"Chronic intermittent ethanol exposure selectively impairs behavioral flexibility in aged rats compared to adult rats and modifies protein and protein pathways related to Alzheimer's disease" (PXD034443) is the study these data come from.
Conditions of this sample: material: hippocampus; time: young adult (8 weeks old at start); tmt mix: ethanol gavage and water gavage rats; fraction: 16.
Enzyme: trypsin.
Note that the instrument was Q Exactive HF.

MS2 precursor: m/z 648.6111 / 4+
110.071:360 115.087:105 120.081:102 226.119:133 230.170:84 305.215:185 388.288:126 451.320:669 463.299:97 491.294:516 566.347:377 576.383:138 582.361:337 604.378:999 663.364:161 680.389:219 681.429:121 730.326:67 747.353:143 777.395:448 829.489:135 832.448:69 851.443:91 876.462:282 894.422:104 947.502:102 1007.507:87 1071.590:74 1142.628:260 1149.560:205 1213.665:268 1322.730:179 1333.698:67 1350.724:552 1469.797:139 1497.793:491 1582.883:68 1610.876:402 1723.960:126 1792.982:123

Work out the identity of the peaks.
immonium H at 110.071; immonium F at 120.081; PQ internal at 226.119; whole tag at 305.215; y(1) at 451.320; a(1) at 463.299; b(1) at 491.294; y(2) at 566.347; a(2) at 576.383; b(2) at 604.378; y(3) at 680.389; b(4) at 829.489; y(5)-NH3 at 851.443; b(6) at 1071.590; b(7) at 1142.628; b(8) at 1213.665; a(9) at 1322.730; b(9)-NH3 at 1333.698; b(9) at 1350.724; a(10) at 1469.797; b(10) at 1497.793; a(11) at 1582.883; b(11) at 1610.876; b(12) at 1723.960; b(13)-H2O at 1792.982

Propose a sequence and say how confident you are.
* [+304.2071]-WLPQQNAAHFLLSTNDK[+304.2071] - 99%
Another precursor seems to contribute: [+304.2071]-VEEDVASDLVMK[+304.2071]/3 at m/z 648.36, with y(2) at 582.361; y(3) at 681.429; b(4) at 777.395; b(5) at 876.462; b(6) at 947.502; b(8) at 1149.560